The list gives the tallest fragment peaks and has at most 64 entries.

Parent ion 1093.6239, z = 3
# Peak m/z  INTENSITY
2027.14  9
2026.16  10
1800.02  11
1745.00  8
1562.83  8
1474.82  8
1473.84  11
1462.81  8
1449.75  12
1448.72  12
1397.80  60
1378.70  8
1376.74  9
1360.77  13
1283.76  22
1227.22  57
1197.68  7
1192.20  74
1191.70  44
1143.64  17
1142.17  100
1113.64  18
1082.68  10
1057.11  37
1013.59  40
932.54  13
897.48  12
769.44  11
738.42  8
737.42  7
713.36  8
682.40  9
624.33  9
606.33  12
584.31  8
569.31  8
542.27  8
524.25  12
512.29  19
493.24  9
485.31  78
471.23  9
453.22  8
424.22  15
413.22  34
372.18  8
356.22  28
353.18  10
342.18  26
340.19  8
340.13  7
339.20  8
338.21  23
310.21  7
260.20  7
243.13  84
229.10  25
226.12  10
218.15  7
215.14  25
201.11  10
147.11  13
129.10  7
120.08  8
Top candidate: ELLEPMLAVGLSPALTAVLYDLSRQIPQLK
Estimated confidence: secure
PTMs: none
Explained intensity: 78%
Cleavages seen: 17 of 29
Protein: Serine/threonine-protein kinase mTOR (Mtor, Q9JLN9)
Peak identities:
- y(21)(2+), 1142.17
- b(2), 243.13
- y(4), 485.31
- y(22)(2+) iso1, 1192.20
- b(26)(2+), 1397.80
- y(23)(2+), 1227.22
- y(22)(2+), 1191.70
- y(18)(2+), 1013.59
- y(19)(2+), 1057.11
- int. PMLA, 413.22
- b(3), 356.22
- int. PML, 342.18
- int. PM, 229.10
- a(2), 215.14
- b(3)-H2O, 338.21
- y(24)(2+), 1283.76
- int. PMLAV, 512.29
- y(20)(2+), 1113.64
- y(11), 1360.77
- y(1), 147.11
- b(8), 897.48
- y(12), 1473.84
- y(9), 1082.68
- int. PM-CO, 201.11
- int. PQ, 226.12
- y(18), 2026.16
- int. LEPM, 471.23
- int. QIP, 339.20
- b(6), 713.36
- int. PMLAVG, 569.31
- int. LEP, 340.19
- y(15), 1745.00
- y(10), 1197.68
- y(12)(2+), 737.42
- y(1)-H2O, 129.10
- y(2), 260.20

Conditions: Species: Mus musculus. The sample: strain: C57BL/10J; extract: SDS lysate, MED FASP LysC and trypsin digest. Digestion enzyme: trypsin. Fragmentation: HCD; instrument: Q Exactive HF.